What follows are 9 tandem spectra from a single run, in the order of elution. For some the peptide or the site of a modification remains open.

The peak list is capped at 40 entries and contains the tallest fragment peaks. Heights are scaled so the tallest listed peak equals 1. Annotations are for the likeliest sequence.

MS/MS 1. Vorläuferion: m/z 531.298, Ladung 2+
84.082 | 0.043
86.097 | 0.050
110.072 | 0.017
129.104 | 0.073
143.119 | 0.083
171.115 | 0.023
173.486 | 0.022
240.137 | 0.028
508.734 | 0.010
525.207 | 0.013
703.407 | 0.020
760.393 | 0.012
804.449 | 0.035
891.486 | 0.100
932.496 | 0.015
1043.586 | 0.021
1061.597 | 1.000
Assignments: imm(K-NH3) (84.082), imm(L/I) (86.097), a2 (143.119), b2 (171.115), b3-H2O (240.137), y6 (703.407), y7 (804.449), y8 (891.486)
Best hit: GLSTGEKEKL (0.90)

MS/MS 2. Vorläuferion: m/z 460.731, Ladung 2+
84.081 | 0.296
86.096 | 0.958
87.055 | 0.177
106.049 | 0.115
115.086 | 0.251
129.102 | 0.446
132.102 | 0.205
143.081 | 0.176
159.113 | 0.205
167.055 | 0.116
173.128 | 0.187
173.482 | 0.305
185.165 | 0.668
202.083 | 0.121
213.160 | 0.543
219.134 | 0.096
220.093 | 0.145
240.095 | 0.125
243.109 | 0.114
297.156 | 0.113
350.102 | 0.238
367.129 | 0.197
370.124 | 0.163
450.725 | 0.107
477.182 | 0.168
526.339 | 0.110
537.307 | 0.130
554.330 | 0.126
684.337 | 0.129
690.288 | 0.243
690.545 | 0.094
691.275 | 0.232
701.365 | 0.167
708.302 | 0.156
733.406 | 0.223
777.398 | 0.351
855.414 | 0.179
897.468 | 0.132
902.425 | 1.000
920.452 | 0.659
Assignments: imm(L/I) (86.096), imm(N) (87.055), y1 (106.049), a2 (185.165), y2-H2O (202.083), b2 (213.160), y2 (220.093), int. ANG (243.109), y3-NH3 (350.102), y3 (367.129), a6 (526.339), b6-NH3 (537.307), b6 (554.330), b7-NH3 (684.337), y7-H2O (690.288), y7-NH3 (691.275), b7 (701.365), y7 (708.302), parent (920.452)
Best hit: VLANGVM(+15.99)NS (0.85)

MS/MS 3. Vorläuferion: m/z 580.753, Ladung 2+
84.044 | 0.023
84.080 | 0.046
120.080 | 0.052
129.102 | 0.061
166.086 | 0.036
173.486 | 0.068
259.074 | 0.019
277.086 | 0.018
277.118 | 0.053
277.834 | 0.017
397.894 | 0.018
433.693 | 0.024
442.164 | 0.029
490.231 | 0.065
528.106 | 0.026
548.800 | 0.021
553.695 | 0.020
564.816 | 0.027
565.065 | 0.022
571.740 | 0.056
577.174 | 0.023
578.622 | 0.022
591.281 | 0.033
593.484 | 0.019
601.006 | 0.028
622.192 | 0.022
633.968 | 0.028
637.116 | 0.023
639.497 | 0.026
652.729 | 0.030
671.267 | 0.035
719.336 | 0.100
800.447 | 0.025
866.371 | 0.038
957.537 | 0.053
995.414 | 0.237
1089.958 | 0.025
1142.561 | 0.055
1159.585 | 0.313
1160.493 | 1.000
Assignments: -
Best hit: none found

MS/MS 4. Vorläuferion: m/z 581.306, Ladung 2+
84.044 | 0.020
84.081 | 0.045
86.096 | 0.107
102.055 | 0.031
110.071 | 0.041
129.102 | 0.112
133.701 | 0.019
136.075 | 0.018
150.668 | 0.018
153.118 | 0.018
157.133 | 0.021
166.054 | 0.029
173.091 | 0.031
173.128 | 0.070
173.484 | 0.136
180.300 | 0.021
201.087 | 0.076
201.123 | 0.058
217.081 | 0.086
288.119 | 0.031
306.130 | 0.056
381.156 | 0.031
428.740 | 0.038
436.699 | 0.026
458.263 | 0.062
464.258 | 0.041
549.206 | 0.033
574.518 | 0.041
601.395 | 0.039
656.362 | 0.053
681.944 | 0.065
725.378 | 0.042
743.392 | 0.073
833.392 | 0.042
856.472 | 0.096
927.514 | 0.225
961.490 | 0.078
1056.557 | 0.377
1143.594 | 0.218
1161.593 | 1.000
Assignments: imm(E-H2O) (84.044), imm(K-NH3) (84.081), imm(L/I) (86.096), imm(E) (102.055), int. AE-CO (173.091), a2 (173.128), int. AE (201.087), b2 (201.123), y2-H2O (217.081), y3-H2O (288.119), y3 (306.130), b8²⁺ (428.740), b4 (458.263), b9²⁺ (464.258), b6 (656.362), b7-H2O (725.378), b7 (743.392), y8 (833.392), b8 (856.472), b9 (927.514), y9 (961.490), b10 (1056.557), parent (1161.593)
Best hit: SLKEPTSIAES (0.99)

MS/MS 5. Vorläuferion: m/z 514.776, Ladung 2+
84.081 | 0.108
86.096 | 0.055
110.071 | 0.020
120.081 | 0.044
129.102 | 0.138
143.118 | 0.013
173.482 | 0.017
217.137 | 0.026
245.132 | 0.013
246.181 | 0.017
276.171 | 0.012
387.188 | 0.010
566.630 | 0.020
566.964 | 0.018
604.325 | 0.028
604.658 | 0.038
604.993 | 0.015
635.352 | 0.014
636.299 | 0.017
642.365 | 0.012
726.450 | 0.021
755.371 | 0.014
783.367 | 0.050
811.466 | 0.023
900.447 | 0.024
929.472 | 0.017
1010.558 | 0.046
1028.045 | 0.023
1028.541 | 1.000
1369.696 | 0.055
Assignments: imm(K-NH3) (84.081), imm(F) (120.081), y2 (246.181), b6 (636.299), a7 (755.371), b7 (783.367), y8 (900.447), parent (1028.541)
Best hit: KGDTSFFKV (0.85)

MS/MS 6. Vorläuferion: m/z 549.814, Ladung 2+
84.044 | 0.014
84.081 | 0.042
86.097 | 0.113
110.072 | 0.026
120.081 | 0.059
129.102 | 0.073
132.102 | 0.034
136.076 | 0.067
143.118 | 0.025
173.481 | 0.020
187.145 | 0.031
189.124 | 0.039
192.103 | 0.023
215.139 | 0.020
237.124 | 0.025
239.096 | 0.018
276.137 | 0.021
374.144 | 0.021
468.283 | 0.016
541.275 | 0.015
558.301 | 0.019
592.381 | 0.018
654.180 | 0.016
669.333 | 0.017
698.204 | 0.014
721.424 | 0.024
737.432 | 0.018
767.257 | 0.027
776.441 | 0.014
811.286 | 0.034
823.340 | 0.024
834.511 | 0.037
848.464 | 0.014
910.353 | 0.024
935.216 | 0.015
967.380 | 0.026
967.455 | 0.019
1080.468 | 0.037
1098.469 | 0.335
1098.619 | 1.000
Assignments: imm(E-H2O) (84.044), imm(K-NH3) (84.081), imm(L/I) (86.097), imm(F) (120.081), y1 (132.102), imm(Y) (136.076), y2 (189.124), a2 (237.124), y8²⁺ (468.283), y5 (592.381), y6 (721.424), y7 (834.511), parent (1098.619)
Best hit: YTLEKKFGI (0.95)

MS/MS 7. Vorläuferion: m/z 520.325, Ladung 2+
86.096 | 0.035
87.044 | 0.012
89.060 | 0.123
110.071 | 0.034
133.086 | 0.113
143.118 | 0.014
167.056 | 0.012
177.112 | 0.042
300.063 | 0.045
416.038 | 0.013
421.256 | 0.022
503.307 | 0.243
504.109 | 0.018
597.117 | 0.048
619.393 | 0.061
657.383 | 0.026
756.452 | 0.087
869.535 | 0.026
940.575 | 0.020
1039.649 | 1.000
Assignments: imm(L/I) (86.096), imm(H) (110.071), a2 (143.118), b4 (421.256), y4-NH3 (503.307), y5 (619.393), y6 (756.452), y7 (869.535)
Best hit: GLLHVFVRV (0.90)

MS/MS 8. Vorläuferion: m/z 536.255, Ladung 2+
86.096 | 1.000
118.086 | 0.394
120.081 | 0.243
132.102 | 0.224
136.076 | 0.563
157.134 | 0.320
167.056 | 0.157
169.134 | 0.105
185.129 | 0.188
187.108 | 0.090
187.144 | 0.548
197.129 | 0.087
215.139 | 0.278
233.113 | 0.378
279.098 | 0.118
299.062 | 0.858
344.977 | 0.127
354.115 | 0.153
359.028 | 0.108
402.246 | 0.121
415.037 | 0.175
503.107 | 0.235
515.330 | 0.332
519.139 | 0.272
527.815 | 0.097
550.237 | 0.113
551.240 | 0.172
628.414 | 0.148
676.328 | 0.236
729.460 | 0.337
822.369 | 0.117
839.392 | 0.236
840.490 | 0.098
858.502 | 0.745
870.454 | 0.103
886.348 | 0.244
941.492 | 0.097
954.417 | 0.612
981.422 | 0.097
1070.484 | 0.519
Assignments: imm(L/I) (86.096), y1 (118.086), imm(F) (120.081), imm(Y) (136.076), a2 (187.144), b2-H2O (197.129), b2 (215.139), y2 (233.113), int. YD (279.098), b6 (676.328), b7-NH3 (822.369), b7 (839.392), b8 (954.417)
Best hit: LTFENAYDV (0.85)
Probable co-eluting peptide: TLETIINRL/2 at m/z 536.82, with y1 (132.102), y3 (402.246), y4 (515.330), y5 (628.414), y6 (729.460), y7 (858.502)

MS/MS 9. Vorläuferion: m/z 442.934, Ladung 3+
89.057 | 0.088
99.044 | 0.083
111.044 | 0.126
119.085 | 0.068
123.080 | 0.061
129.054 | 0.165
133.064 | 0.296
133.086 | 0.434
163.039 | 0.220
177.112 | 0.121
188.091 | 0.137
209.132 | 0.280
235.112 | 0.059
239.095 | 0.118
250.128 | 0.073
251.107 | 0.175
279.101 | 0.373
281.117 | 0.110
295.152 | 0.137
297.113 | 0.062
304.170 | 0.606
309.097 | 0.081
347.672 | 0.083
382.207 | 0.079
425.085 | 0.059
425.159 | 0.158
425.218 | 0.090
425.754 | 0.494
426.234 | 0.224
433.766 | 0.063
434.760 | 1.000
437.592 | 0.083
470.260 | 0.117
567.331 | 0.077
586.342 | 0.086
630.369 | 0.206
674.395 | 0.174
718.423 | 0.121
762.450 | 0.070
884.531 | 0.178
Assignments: -
Best hit: unidentified

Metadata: The sample was taken from Homo sapiens. Recorded for this sample: run type: fraction series; strain: SK-N-MC expressing HLA-A*02:01; material: cells; health: Ewing sarcoma; treatment: untreated; extract: HLA class I peptides (bb7.2 immunoprecipitation); fraction: 2. The peptides went into the measurement without being digested by a protease. These spectra were measured on Orbitrap Fusion.